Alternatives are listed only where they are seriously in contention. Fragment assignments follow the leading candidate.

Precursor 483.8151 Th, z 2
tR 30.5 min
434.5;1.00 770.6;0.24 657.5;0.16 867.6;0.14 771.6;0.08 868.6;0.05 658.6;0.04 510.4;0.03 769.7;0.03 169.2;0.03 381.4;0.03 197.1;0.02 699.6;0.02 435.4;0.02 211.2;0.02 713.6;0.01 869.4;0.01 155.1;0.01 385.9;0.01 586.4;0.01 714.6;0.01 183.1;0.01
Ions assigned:
- 155.1: y1 +K[+8.0142]
- 381.4: y3 +IL
- 510.4: y4 +E
- 657.5: y5 +F
- 770.6: y6 +L
- 867.6: y7 +P
- 434.5: y7^2
- 197.1: b2 +VP
- 586.4: b5 +LFE
- 699.6: b6 +I
- 169.2: a2
- 658.6: y5+i
- 771.6: y6+i
- 868.6: y7+i
Proposed peptides:
1. VPLFEILK[+8.0142] [99%]
Modifications: a heavy SILAC label on K8 | Calculated monoisotopic mass: 965.6041 Da | Mass error: +11.9 ppm | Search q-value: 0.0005 | Protein match: Probable helicase senataxin (Setx, A2AKX3) | Taxon: Mus musculus | Measured neutral mass: 965.616 Da | Residues the ladder does not order: none

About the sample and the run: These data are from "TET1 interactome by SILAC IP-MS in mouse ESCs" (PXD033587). Organism of origin: Mus musculus. Recorded for this sample: material: embryonic stem cells; silac mix: empty vector IP (light) vs Tet1 FLAG IP (heavy). The protease used was trypsin. Tandem mass spectra were obtained on LTQ Orbitrap Velos by means of CID fragmentation. Low-resolution MS/MS; allow 0.5 m/z on fragment masses.